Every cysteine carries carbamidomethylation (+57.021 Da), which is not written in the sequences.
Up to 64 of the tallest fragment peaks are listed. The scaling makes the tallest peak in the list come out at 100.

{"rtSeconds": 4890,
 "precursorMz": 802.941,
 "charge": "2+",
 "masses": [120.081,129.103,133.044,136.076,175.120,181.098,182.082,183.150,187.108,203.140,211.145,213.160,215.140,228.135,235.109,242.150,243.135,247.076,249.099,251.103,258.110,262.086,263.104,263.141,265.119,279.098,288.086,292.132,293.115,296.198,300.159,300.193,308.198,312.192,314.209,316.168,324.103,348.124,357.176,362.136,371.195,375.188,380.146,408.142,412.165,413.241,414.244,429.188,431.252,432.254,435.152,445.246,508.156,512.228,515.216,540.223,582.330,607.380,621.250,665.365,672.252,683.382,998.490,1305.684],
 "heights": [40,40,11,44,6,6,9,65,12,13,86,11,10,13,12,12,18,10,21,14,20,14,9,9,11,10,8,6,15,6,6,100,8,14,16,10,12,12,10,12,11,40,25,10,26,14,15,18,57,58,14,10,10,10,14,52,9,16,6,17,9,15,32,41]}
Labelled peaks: {"203.140": "y2", "300.193": "y3", "607.380": "y6", "998.490": "b9", "1305.684": "b12"}
Putative peptide: AAQELQKNDPPIPLA - less likely, 35%
Precursor neutral mass: 1603.867 Da

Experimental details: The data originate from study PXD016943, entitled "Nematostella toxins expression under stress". Sample organism: Nematostella vectensis. Sample conditions: material: whole polyps (3 females pooled); strain: North Carolina population; treatment: control (20 °C, normal conditions). Digestion of the proteins employed trypsin. Data were collected with HCD fragmentation on Q Exactive.